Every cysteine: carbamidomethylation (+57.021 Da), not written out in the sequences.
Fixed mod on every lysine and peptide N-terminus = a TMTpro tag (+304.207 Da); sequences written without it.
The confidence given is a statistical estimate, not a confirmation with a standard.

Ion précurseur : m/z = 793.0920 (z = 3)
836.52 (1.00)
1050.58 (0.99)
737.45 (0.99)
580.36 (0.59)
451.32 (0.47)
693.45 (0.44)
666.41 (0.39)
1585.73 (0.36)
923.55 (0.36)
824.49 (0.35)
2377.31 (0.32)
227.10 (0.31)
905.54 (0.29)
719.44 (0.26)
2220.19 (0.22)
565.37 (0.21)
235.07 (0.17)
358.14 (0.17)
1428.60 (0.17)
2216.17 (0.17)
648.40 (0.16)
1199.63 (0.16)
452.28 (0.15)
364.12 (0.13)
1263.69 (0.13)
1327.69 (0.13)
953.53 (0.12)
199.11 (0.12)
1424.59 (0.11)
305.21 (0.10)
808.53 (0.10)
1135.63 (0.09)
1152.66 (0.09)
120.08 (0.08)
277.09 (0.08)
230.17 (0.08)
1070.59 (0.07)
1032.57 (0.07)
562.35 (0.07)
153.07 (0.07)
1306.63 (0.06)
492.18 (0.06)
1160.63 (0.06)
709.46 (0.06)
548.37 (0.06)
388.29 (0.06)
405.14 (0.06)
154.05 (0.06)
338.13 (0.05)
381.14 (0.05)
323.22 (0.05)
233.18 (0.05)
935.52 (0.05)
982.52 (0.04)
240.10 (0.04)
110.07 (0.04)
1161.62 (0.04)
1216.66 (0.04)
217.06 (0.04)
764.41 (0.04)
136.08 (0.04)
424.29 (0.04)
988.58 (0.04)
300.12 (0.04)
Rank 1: FLTAVSM[Oxidation]EQPEMLEK, almost certain
Modifications: oxidation on M7; Calculated monoisotopic mass: 2376.2566 Da; Mass error: -1.0 ppm; Protein: Glutathione S-transferase kappa 1 (Gstk1, P24473); Neutral mass: 2376.254 Da; Order not shown by the fragments: none
Peaks accounted for: 120.08 immonium F; 199.11 int. PE-CO; 217.06 int. SM[Oxidation]-H2O; 227.10 int. PE; 235.07 int. SM[Oxidation]; 277.09 int. M[Oxidation]E; 305.21 whole tag; 358.14 int. PEM; 364.12 int. SM[Oxidation]E; 405.14 int. M[Oxidation]EQ; 424.29 a1; 451.32 y1; 452.28 b1; 492.18 int. SM[Oxidation]EQ; 562.35 y2-H2O; 565.37 b2; 580.36 y2; 648.40 b3-H2O; 666.41 b3; 693.45 y3; 709.46 a4; 719.44 b4-H2O; 737.45 b4; 808.53 a5; 824.49 y4; 836.52 b5; 905.54 b6-H2O; 923.55 b6; 935.52 y5-H2O; 953.53 y5; 1032.57 y6-H2O; 1050.58 y6; 1070.59 b7; 1135.63 b8-CH4SO; 1160.63 y7-H2O; 1161.62 y7-NH3; 1199.63 b8; 1263.69 b9-CH4SO; 1327.69 b9

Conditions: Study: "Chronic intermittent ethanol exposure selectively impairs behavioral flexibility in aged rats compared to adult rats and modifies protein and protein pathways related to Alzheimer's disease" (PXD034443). Sampled organism(s): Rattus norvegicus. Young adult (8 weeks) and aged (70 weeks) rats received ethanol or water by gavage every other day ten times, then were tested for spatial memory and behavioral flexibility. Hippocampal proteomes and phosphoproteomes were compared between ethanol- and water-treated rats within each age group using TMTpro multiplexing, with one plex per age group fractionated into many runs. Sample conditions: material: hippocampus; time: aged (70 weeks old at start); tmt mix: ethanol gavage and water gavage rats; fraction: 6. Digestion protease: trypsin. The experiment used Q Exactive HF as its mass spectrometer.